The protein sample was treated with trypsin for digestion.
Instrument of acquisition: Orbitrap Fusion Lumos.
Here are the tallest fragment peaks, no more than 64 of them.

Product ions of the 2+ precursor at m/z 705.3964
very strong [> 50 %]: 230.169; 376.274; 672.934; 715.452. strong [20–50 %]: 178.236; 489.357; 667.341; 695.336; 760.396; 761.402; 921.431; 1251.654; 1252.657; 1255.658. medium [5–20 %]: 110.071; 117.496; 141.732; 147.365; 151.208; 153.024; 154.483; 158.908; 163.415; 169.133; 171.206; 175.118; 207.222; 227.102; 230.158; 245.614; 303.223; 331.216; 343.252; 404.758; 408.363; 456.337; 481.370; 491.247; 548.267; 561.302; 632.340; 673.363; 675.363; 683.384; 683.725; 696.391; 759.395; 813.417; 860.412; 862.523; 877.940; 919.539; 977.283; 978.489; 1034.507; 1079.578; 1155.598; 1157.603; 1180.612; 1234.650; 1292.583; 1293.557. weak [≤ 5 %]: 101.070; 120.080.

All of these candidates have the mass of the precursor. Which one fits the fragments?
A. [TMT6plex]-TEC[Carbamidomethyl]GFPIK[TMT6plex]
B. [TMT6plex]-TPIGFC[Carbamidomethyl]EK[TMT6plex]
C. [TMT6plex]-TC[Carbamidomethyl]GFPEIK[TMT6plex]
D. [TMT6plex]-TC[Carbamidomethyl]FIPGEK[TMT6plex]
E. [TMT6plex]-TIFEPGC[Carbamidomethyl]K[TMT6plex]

Choose C, [TMT6plex]-TC[Carbamidomethyl]GFPEIK[TMT6plex]. The matched b and y ions number 6 for A, 4 for B, 12 for C, 6 for D and 4 for E.

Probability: 0.99
Labelled peaks:
imm. F	120.080
intact tag	230.169
a1+	303.223
b1+	331.216
y1+	376.274
y2+	489.357
b2+	491.247
b3+	548.267
a4+	667.341
b4+	695.336
parent-H2O++	696.391
y4+	715.452
y5+	862.523
y6+	919.539
b6+	921.431
b7+	1034.507
y7+	1079.578